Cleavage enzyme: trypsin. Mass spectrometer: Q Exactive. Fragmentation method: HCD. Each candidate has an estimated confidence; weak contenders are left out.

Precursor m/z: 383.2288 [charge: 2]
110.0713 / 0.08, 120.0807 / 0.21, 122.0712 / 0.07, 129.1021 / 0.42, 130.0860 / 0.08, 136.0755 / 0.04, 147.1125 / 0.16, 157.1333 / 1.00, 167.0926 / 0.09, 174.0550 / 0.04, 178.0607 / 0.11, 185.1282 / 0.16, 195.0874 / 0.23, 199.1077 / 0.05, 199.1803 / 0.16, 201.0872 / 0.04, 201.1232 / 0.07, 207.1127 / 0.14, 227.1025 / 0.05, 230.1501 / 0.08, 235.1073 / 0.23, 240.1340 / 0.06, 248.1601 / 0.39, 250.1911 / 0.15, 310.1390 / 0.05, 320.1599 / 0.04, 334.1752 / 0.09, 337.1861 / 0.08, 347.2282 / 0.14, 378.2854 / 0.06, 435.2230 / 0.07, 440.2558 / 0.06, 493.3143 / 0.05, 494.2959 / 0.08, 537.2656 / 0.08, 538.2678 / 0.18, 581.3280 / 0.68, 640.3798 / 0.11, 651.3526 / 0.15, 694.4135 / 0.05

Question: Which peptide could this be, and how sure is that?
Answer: AISFVTK (99%)

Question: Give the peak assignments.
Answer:
120.0807 → Imm-F
129.1021 → y1-H2O
130.0860 → y1-NH3
147.1125 → y1
157.1333 → a2
185.1282 → b2
201.1232 → internal IS
207.1127 → internal SF-CO
230.1501 → y2-H2O
235.1073 → internal SF
248.1601 → y2
334.1752 → internal SFV
347.2282 → y3
435.2230 → internal SFVT
494.2959 → y4
581.3280 → y5
694.4135 → y6

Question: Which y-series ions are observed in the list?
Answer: y1, y2, y3, y4, y5 and y6.

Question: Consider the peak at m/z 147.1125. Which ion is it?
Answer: m/z 147.1125 is assigned as y1, that is, the last residue (K), charge 1+.

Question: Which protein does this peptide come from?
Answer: Vitrin (VIT, Q6UXI7), residues 375 to 381.

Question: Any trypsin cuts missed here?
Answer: None present.